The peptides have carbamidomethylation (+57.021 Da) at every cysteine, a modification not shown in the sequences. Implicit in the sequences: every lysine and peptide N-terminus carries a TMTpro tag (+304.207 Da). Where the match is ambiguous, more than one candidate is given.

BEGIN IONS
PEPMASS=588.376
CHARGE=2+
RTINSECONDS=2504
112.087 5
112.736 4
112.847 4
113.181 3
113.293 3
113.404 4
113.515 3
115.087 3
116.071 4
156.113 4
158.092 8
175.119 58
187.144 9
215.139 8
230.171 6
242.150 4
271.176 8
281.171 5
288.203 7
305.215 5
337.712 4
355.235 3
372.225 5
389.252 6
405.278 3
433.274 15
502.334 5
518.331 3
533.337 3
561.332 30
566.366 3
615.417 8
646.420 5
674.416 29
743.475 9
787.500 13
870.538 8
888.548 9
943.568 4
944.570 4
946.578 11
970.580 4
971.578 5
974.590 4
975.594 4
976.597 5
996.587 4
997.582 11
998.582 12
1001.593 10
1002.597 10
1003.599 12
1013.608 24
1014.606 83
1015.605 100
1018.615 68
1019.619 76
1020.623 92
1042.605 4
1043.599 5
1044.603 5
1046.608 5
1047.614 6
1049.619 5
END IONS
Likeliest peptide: QQLLTLR
Reliability: about even
Competing matches: QQLITIR [less likely]
These differ only by I and L, which have the same mass.
Peak labels (first sequence):
- y1, 175.119
- b2, 561.332
- b3, 674.416
- b1, 433.274
- b4, 787.500
- b5, 888.548
- y6, 743.475
- y1-NH3, 158.092
- b5-H2O, 870.538
- y2-NH3, 271.176
- y5, 615.417
- y2, 288.203
- y3, 389.252
- y3-NH3, 372.225
- tag ion, 305.215
- a3, 646.420
- immonium R-NH3, 112.087
- y4, 502.334
- a1, 405.278
- a2, 533.337
- internal QLL, 355.235

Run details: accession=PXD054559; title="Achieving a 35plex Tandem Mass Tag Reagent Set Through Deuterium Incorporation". The analysed material came from Homo sapiens. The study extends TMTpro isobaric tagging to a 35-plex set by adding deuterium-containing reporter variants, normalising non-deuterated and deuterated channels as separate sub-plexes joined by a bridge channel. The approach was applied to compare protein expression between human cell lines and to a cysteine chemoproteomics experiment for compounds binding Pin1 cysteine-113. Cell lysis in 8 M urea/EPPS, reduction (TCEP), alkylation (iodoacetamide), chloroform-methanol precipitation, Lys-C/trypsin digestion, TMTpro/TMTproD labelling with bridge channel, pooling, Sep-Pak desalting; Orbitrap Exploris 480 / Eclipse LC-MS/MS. Recorded for this sample: material: cells. Enzymatic digestion was performed using trypsin. Tandem mass spectra were obtained by HCD.